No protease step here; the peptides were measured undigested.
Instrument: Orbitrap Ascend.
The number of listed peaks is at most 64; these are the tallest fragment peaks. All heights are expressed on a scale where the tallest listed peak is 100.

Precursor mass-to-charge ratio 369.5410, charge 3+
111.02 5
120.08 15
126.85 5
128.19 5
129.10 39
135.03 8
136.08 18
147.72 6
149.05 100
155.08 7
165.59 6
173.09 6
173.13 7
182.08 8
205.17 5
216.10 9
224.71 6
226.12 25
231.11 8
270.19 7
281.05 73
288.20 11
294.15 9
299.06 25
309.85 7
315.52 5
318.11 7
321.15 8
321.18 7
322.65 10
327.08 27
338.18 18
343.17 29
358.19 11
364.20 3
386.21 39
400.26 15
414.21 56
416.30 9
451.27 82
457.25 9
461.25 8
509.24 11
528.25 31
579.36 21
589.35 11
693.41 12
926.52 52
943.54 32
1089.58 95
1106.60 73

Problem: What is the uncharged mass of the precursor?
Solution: Evaluating 3 × (m/z − 1.00728) gives 1105.601 Da.

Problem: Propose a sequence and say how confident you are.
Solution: REGANKLRY, probability 0.99

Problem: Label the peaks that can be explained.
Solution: 136.08 = Y immonium | 182.08 = y1 | 321.15 = y2-17 | 338.18 = y2 | 343.17 = b3 | 386.21 = a4 | 414.21 = b4 | 451.27 = y3 | 528.25 = b5 | 579.36 = y4 | 693.41 = y5 | 1106.60 = prec

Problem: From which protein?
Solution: Aldehyde dehydrogenase family 3 member A2 (ALDH3A2, P51648), residues 432 to 440.

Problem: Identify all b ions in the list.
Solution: b3, b4 and b5.

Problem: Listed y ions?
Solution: y1, y2, y3, y4 and y5.

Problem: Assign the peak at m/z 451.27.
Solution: That peak, m/z 451.27, is y3: the last 3 residues (LRY), charge 1+.